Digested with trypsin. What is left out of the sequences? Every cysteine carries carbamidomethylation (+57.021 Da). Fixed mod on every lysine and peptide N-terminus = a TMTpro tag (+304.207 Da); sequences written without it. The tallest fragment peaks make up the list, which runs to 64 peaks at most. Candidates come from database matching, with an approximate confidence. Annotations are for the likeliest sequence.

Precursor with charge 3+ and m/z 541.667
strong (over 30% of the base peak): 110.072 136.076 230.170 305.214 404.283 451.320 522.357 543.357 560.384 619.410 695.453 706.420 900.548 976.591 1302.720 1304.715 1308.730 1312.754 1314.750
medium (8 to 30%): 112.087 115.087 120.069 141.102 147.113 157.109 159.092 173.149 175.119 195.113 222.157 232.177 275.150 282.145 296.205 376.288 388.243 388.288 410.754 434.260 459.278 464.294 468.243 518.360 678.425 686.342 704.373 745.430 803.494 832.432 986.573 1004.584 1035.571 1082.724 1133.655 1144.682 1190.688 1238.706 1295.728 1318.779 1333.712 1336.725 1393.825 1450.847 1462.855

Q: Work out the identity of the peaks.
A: 112.087: imm(R-NH3); 136.076: imm(Y); 195.113: internal PP; 282.145: internal PPS; 305.214: whole tag; 376.288: a(1)+; 404.283: b(1)+; 410.754: b(4)++; 451.320: y(1)+; 459.278: b(5)++; 522.357: y(2)+; 543.357: b(2)-NH3+; 560.384: b(2)+; 619.410: y(3)+; 695.453: a(3)+; 706.420: b(3)-NH3+; 803.494: y(5)+; 900.548: y(6)+; 976.591: a(6)+; 986.573: b(6)-H2O+; 1004.584: b(6)+

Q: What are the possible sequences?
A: VRYPPSPAK
Assignment confidence: 0.99
Other contenders: -

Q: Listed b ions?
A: b1, b2, b4, b5 and b6.

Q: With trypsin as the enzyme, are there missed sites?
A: 1 altogether: after R2.